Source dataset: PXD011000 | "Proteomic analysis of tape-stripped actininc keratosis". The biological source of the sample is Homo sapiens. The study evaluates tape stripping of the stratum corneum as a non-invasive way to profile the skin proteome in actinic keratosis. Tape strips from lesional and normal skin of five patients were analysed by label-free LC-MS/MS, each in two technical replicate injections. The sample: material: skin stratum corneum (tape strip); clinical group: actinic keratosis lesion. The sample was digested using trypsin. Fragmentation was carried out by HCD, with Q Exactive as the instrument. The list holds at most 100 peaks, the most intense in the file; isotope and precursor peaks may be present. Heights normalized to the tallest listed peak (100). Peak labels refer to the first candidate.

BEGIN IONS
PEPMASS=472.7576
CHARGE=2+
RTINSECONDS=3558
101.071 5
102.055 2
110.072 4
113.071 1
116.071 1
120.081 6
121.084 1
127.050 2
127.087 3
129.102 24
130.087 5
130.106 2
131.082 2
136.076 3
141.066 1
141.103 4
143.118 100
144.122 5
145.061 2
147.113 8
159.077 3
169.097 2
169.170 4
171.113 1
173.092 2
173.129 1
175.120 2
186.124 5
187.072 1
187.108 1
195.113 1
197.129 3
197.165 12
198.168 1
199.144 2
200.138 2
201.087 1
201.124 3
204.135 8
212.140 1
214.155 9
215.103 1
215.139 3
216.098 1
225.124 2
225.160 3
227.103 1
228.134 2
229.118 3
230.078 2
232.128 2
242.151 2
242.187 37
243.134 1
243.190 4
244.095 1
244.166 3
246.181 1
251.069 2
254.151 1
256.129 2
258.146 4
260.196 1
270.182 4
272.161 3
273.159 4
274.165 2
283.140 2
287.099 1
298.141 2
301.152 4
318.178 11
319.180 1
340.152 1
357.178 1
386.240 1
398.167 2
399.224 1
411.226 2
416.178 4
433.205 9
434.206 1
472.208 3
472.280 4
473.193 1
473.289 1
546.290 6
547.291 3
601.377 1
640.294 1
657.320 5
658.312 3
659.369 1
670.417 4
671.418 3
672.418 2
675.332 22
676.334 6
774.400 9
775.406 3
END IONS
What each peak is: 147.113 [y(1) +K]; 204.135 [y(2) +G]; 318.178 [y(3) +N]; 433.205 [y(4) +D]; 546.290 [y(5) +I]; 675.332 [y(6) +E]; 774.400 [y(7) +V]; 171.113 [b(1) +(+57.02)-L]; 270.182 [b(2) +V]; 399.224 [b(3) +E]; 129.102 [y(1)-H2O]; 130.087 [y(1)-NH3]; 186.124 [y(2)-H2O]; 187.108 [y(2)-NH3]; 301.152 [y(3)-NH3]; 416.178 [y(4)-NH3]; 657.320 [y(6)-H2O]; 658.312 [y(6)-NH3]; 143.118 [a(1)]; 242.187 [a(2)]; 201.124 [int(VE-CO)]; 215.139 [int(EI-CO)]; 225.124 [int(EI-H2O)]; 229.118 [int(VE)]; 230.078 [int(DN)]; 243.134 [int(EI)]; 287.099 [int(DNG)]; 472.208 [int(EIDN)]; 102.055 [imm(E)]; 130.106 [y(1)-H2O M+1]; 144.122 [a(1) M+1]; 243.190 [a(2) M+1]; 319.180 [y(3) M+1]; 434.206 [y(4) M+1]; 547.291 [y(5) M+1]; 676.334 [y(6) M+1]; 775.406 [y(7) M+1]
Best hit: (+57.02)-LVEIDNGK
Conf.: strong, 90%
PTMs: carbamidomethylation on the N-terminus
Molecular formula: C40H69N11O15
Theoretical neutral mass: 943.4975 Da
Matched intensity: 67%
Bond coverage: 7 of 7
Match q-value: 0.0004
Observed mass: 943.501 Da
Order not shown by the fragments: none